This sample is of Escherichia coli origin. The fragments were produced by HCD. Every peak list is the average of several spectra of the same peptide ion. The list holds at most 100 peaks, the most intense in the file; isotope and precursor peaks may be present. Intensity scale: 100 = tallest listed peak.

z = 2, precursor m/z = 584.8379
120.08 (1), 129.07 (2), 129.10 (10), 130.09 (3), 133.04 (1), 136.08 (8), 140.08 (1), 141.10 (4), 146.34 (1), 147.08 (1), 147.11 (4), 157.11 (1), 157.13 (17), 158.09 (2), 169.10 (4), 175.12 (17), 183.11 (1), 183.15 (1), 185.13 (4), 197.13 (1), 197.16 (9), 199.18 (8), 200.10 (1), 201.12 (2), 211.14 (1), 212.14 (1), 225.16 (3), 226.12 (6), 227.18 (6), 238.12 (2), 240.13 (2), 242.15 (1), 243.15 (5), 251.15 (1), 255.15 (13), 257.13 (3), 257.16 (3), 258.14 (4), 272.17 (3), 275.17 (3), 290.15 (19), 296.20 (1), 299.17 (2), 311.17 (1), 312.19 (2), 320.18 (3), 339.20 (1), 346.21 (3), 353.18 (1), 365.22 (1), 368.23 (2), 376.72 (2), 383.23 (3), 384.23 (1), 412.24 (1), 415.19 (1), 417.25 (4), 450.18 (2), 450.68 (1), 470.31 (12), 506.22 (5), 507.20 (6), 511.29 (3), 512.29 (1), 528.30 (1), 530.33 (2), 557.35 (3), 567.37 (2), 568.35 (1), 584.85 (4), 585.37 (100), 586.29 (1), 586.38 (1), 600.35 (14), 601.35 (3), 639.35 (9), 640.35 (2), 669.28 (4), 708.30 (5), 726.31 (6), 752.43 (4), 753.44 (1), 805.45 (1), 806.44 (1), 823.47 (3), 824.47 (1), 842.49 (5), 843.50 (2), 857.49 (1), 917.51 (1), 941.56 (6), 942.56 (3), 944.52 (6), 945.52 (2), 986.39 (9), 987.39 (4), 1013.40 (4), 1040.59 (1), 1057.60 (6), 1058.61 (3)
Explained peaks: 147.11 y1 +K, 275.17 y2 +Q, 346.21 y3 +A, 417.25 y4 +A, 530.33 y5 +L, 857.49 y8 +AQQ, 944.52 y9 +S, 1057.60 y10 +L, 225.16 b2 +[+14.0157]-PL, 312.19 b3 +S, 383.23 b4 +A, 511.29 b5 +Q, 639.35 b6 +Q, 752.43 b7 +L, 823.47 b8 +A, 129.10 y1-H2O, 130.09 y1-NH3, 257.16 y2-H2O, 258.14 y2-NH3, 365.22 b4-H2O, 197.16 a2, 584.85 precursor^2, 384.23 int(QLAA), 415.19 int(SAQQ), 512.29 b5 M+1, 640.35 b6 M+1, 753.44 b7 M+1, 824.47 b8 M+1, 945.52 y9 M+1, 1058.61 y10 M+1
Candidate: [+14.0157]-PLSAQQLAAQK
Reliability: 99%
Modifications: methylation on the N-terminus; Theoretical neutral mass: 1167.6612 Da; Explained intensity: 22%; Bonds covered: 10 of 10; Protein: Uncharacterized HTH-type transcriptional regulator YieP (yieP, P31475); Taxon: Escherichia coli; Order not shown by the fragments: none